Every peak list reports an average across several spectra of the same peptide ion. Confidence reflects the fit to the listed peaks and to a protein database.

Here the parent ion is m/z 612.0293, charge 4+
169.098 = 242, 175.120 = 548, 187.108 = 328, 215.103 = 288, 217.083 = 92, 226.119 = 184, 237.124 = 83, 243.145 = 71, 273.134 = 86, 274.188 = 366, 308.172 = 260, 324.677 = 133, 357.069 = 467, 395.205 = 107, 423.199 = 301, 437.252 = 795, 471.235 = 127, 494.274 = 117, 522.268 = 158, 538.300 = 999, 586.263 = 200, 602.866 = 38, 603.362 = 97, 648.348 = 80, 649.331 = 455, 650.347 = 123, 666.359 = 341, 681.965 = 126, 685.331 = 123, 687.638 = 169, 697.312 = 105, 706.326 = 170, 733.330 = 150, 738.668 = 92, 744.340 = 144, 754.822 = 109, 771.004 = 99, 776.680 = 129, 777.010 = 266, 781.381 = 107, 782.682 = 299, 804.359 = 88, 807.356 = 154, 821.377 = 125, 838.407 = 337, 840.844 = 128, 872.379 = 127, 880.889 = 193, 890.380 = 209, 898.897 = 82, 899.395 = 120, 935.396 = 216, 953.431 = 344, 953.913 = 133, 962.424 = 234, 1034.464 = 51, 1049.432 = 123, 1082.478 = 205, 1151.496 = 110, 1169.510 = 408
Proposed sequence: VDGLHYFSDNKSEDGDQTYVR
Confidence in the match: 99%
Formula: C105H153N29O39 | Monoisotopic mass: 2444.0880 Da | Share of listed intensity explained: 73%
Assigned peaks: 175.12: y1, 187.11: a2, 215.10: b2, 217.08: int. SE, 243.15: int. NK, 274.19: y2, 308.17: int. GLH, 324.68: y5-H2O(2+), 423.20: int. DGLH, 437.25: y3, 471.24: int. GLHY, 494.27: a5, 522.27: b5, 538.30: y4, 648.35: y5-H2O, 649.33: y5-NH3, 666.36: y5, 685.33: b6, 687.64: y17(3+), 706.33: y12(2+), 744.34: y19(3+), 781.38: y6, 782.68: y20(3+), 804.36: b14(2+), 807.36: y14(2+), 821.38: y7-NH3, 838.41: y7, 872.38: y15-NH3(2+), 880.89: y15(2+), 890.38: b16(2+), 953.43: y8, 953.91: y16-NH3(2+), 962.42: y16(2+), 1034.46: b9, 1082.48: y9, 1151.50: y10-H2O, 1169.51: y10

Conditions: The sample was taken from Escherichia coli. Fragmented by HCD.